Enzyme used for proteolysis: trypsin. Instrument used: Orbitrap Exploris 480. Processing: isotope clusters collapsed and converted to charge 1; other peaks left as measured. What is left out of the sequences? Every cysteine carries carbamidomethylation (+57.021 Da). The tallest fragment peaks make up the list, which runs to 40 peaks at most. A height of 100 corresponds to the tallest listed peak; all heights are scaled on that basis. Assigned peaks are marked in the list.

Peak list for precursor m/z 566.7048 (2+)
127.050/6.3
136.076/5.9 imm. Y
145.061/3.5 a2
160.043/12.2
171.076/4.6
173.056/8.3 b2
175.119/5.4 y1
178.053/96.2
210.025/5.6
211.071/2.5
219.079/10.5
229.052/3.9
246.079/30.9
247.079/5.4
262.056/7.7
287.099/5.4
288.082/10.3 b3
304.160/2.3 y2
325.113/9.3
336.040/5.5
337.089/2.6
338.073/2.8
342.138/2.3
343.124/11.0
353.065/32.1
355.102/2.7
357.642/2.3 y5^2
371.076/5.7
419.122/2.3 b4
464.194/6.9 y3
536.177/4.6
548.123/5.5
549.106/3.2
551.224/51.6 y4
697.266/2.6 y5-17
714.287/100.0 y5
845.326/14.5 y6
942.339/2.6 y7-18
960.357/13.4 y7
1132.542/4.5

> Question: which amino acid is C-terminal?
R (arginine).

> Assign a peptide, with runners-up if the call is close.
GDN[+0.9840]MYSCER
Confidence: firm, 99%

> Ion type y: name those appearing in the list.
y1, y2, y3, y4, y5, y6 and y7.

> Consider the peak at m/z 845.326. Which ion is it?
The peak at m/z 845.326 belongs to y6, i.e. the last 6 residues (MYSCER), charge 1+.

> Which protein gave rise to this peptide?
Ubiquitin carboxyl-terminal hydrolase 20 (USP20, Q9Y2K6), residues 554 to 562.

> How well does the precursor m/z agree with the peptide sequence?
The error is -0.9 ppm relative to the theoretical m/z of 566.7053.